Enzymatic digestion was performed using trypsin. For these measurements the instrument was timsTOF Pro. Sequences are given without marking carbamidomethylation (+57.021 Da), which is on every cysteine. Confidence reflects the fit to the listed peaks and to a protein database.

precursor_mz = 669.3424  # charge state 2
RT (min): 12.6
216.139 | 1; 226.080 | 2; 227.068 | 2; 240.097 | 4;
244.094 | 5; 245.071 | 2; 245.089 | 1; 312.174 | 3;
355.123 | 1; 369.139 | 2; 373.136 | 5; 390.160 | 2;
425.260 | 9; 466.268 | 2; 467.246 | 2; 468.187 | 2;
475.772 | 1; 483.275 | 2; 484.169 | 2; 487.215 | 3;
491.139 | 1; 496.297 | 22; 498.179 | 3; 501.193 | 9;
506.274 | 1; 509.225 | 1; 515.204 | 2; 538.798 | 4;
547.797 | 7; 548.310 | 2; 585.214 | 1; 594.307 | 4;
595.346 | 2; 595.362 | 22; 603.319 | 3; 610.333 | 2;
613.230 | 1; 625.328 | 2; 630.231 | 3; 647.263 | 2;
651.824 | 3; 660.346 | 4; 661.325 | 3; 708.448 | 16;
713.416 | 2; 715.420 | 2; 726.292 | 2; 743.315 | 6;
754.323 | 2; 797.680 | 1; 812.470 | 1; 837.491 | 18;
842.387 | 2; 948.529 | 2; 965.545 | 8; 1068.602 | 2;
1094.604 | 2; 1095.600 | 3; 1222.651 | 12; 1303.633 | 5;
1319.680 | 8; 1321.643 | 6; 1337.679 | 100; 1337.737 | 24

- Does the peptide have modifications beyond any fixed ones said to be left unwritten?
  Negative.

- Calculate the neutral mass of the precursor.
  The value is 1336.670 Da, the product of (m/z − 1.00728) and 2.

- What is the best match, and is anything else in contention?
  1. DQEQELVALHR, 99%

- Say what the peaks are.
  312.17 → y2
425.26 → y3
496.30 → y4
595.36 → y5
708.45 → y6
837.49 → y7
965.55 → y8
483.28 → y8(2+)
1094.60 → y9
547.80 → y9(2+)
1222.65 → y10
244.09 → b2
373.14 → b3
501.19 → b4
630.23 → b5
743.32 → b6
842.39 → b7
948.53 → y8-NH3
538.80 → y9-H2O(2+)
603.32 → y10-NH3(2+)
226.08 → b2-H2O
227.07 → b2-NH3
355.12 → b3-H2O
484.17 → b4-NH3
726.29 → b6-NH3
660.35 → precursor-H2O(2+)
1337.68 → precursor
515.20 → QEQE internal
1095.60 → y9 M+1

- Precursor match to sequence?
  The theoretical m/z is 669.3440, which gives an error of -2.5 ppm.